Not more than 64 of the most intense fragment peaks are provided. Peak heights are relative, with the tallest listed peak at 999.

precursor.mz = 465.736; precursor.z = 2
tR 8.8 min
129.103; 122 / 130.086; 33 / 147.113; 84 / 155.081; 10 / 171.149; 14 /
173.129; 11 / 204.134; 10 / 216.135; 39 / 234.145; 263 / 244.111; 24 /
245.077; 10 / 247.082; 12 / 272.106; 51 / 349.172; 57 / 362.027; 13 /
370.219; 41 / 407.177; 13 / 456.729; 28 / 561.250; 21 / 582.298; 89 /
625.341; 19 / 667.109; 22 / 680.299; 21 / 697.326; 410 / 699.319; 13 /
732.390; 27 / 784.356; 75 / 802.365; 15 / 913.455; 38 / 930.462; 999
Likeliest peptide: RVNPDDSK
Posterior probability: 95%
Formula: C37H63N13O15
Theoretical neutral mass: 929.4567 Da
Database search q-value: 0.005
Order not fixed by the main ion series: R1-N3, P4-D5
Assigned peaks:
147.113 → y1
234.145 → y2
349.172 → y3
561.250 → y5
370.219 → b3
582.298 → b5
697.326 → b6
784.356 → b7
129.103 → y1-H2O
130.086 → y1-NH3
216.135 → y2-H2O
680.299 → b6-NH3
456.729 → p-H2O^2
930.462 → p

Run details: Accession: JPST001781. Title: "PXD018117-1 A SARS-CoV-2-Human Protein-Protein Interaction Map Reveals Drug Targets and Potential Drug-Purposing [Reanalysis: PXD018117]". Enzymatic digestion was performed using trypsin. Spectra were acquired on Q Exactive Plus.